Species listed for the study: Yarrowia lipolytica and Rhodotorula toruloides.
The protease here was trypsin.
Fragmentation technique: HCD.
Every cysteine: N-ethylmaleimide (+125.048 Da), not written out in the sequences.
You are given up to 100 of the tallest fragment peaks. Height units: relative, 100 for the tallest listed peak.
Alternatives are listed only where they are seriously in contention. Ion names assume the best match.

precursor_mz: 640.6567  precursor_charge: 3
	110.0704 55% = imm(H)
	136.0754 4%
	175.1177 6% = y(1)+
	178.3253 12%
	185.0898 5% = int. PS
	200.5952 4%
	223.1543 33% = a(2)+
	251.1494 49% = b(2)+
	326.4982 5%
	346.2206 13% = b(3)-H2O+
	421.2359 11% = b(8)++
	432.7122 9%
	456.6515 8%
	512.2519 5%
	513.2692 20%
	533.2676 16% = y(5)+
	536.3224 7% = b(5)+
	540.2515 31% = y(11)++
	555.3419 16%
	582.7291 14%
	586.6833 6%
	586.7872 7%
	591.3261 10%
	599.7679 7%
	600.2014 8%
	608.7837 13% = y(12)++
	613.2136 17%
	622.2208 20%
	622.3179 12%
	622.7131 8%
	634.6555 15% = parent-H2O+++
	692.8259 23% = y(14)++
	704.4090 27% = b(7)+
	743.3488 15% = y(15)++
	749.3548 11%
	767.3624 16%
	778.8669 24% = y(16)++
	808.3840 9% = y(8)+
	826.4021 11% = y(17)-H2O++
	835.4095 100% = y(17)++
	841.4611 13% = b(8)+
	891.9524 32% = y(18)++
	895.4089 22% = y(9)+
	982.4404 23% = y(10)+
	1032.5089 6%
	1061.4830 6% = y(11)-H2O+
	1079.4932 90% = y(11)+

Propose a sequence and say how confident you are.
* HLLATPAHPSSSSTPSSSR	confident, 99%

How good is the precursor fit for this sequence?
By calculation the m/z is 640.6572, which means an error of -0.7 ppm.

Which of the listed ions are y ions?
y1, y5, y8, y9, y10, y11, y12, y14, y15, y16, y17 and y18.